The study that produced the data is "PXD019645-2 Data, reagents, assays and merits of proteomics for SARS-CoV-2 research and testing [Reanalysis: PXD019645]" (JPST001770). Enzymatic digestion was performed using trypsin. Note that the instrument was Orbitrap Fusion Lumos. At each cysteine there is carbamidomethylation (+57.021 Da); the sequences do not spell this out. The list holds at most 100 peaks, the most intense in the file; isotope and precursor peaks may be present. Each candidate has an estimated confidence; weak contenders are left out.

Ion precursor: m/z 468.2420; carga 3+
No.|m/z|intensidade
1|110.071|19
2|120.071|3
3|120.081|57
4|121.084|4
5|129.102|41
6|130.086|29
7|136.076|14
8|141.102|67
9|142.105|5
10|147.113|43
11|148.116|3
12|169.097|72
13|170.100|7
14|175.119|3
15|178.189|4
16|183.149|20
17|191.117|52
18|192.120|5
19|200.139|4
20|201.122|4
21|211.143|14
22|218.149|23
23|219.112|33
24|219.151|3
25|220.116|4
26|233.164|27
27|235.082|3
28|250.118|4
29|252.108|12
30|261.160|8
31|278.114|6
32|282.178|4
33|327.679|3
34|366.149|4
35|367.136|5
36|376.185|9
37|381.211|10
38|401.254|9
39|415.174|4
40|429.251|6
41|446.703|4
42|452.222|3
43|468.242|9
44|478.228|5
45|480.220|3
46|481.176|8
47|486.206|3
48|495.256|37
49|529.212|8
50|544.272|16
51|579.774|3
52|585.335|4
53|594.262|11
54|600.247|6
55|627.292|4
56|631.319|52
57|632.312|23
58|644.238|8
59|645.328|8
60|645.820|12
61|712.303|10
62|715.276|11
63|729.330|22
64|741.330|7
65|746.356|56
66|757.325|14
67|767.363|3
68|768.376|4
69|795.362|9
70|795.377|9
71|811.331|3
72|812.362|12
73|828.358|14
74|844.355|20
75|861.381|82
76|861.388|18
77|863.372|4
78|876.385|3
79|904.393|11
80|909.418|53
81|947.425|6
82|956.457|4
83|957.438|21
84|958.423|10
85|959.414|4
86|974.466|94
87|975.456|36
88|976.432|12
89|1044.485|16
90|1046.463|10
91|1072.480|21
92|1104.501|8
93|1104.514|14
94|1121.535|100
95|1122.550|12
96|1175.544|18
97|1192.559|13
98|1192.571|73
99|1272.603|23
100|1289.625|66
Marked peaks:
y1: 147.11
y2: 218.15
y3: 381.21
y4: 495.26
y5: 632.31
y6: 746.36
y7: 861.39
y8: 974.47
y9: 1121.54
y10: 1192.57
y11: 1289.63
b2: 211.14
b3: 282.18
b4: 429.25
y1-H2O: 129.10
y1-NH3: 130.09
y2-H2O: 200.14
y2-NH3: 201.12
y4-NH3: 478.23
y6-NH3: 729.33
y7-NH3: 844.36
y8-H2O: 956.46
y8-NH3: 957.44
y9-NH3: 1104.51
y10-NH3: 1175.54
y11-NH3: 1272.60
a2: 183.15
a4: 401.25
p+++: 468.24
int PA-CO: 141.10
int PA: 169.10
int AF-CO: 191.12
int AF: 219.11
int FL-CO: 233.16
int NY-CO: 250.12
int NH: 252.11
int FL: 261.16
int NY: 278.11
int NHN: 366.15
int DNH: 367.14
int FLD: 376.19
int HNY: 415.17
int LDNH: 480.22
int DNHN: 481.18
int HNYA: 486.21
int NHNY: 529.21
int PAFLD: 544.27
immonium H: 110.07
immonium F: 120.08
immonium Y: 136.08
immonium F isotope: 121.08
int PA-CO isotope: 142.11
y1 isotope: 148.12
int PA isotope: 170.10
int AF-CO isotope: 192.12
y2 isotope: 219.15
int AF isotope: 220.12
Best match: LPAFLDNHNYAK
Probability: 99%
Not ruled out: n/a
Modifications: none
Molecular formula: C65H95N17O18
Monoisotopic mass: 1401.7041 Da
Neutral mass: 1401.704 Da
Order not fixed by the main ion series: none